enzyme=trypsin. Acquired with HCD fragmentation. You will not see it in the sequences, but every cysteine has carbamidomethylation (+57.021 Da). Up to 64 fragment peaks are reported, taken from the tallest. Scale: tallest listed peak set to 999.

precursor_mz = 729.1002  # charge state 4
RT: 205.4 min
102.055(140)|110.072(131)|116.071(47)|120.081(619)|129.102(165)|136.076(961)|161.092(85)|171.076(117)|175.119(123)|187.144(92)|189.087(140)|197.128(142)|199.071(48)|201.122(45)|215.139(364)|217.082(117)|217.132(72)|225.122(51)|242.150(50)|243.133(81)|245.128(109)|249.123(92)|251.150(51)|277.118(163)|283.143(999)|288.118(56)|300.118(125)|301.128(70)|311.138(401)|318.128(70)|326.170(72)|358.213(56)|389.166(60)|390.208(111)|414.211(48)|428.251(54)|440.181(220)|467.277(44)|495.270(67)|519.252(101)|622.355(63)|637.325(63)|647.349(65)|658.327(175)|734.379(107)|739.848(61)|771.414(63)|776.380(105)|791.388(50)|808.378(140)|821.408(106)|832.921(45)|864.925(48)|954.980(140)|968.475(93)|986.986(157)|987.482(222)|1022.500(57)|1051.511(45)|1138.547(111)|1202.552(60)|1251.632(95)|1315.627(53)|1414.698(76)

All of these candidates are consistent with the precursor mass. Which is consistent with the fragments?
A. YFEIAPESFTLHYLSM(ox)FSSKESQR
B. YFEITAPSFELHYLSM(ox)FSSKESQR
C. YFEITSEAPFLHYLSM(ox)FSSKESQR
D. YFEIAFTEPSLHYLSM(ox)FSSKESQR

Answer C: YFEITSEAPFLHYLSM(ox)FSSKESQR.

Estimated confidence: 99%
Peak assignments: 102.055 -> imm. E, 110.072 -> imm. H, 120.081 -> imm. F, 136.076 -> imm. Y, 161.092 -> internal TS-CO, 171.076 -> internal TS-H2O, 175.119 -> y_1, 187.144 -> internal IT-CO, 189.087 -> internal TS, 197.128 -> internal IT-H2O, 199.071 -> internal SE-H2O, 201.122 -> internal LS, 215.139 -> internal IT, 217.082 -> internal SE, 217.132 -> internal PF-CO, 225.122 -> internal EI-H2O, 243.133 -> internal EI, 245.128 -> internal PF, 249.123 -> internal FE-CO, 251.150 -> internal LH, 277.118 -> internal FE, 283.143 -> a_2, 288.118 -> internal SEA, 300.118 -> internal TSE-H2O, 301.128 -> internal HY, 311.138 -> b_2, 318.128 -> internal TSE, 358.213 -> internal PFL, 389.166 -> internal TSEA, 390.208 -> y_3, 414.211 -> internal LHY, 440.181 -> b_3, 495.270 -> internal PFLH, 519.252 -> y_4, 647.349 -> y_5, 658.327 -> y_11²⁺, 734.379 -> y_6, 739.848 -> y_12²⁺, 771.414 -> internal PFLHYL, 776.380 -> y_13-CH4SO²⁺, 808.378 -> y_13²⁺, 821.408 -> y_7, 832.921 -> y_14-CH4SO²⁺, 864.925 -> y_14²⁺, 954.980 -> y_16-CH4SO²⁺, 968.475 -> y_8, 986.986 -> y_16²⁺, 987.482 -> y_16²⁺+i, 1022.500 -> y_17²⁺, 1051.511 -> y_9-CH4SO, 1138.547 -> y_10-CH4SO, 1202.552 -> y_10, 1251.632 -> y_11-CH4SO, 1315.627 -> y_11, 1414.698 -> y_12-CH4SO